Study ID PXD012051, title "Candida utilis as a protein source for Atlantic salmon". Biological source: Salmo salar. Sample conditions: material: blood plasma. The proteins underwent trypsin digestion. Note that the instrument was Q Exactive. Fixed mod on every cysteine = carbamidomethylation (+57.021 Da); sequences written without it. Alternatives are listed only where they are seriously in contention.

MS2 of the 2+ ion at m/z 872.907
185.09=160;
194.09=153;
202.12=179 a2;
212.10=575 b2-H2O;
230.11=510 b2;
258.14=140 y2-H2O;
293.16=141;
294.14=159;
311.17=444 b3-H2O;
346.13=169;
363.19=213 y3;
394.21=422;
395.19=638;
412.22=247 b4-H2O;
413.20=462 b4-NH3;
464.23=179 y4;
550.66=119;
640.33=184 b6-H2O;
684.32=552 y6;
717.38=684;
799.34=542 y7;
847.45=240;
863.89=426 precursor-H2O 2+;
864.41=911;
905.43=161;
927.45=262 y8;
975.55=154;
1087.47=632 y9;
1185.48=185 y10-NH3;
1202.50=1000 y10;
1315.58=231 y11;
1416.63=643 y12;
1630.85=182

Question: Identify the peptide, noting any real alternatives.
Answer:
* QTVTIDCKDGYTSEK (confidence 99%)